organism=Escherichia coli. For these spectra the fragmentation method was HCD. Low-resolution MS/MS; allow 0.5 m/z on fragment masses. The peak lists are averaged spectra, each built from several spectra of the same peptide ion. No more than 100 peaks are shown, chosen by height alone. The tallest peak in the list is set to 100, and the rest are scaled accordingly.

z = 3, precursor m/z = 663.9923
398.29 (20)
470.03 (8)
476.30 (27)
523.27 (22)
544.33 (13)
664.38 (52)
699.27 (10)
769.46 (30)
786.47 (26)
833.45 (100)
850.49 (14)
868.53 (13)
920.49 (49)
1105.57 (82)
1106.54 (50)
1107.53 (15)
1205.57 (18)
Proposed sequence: GTTEGINLVANSWGNSN[Deamidated]VR
Confidence: leaning, 70%
Alternatives: GTTEGINLVANSWGN[Deamidated]SNVR (doubtful, 20%)
The site of the modification is ambiguous.
Source protein: Cysteine desulfurase (sufS, P77444)
Organism: Escherichia coli
Annotation (first sequence):
  476.30 y4
  833.45 y7
  920.49 y8
  1105.57 y10
  786.47 b8
  544.33 y10-H2O^2
  769.46 b8-NH3
  868.53 b9-NH3
  470.03 b10-H2O^2
  1106.54 y10 isotope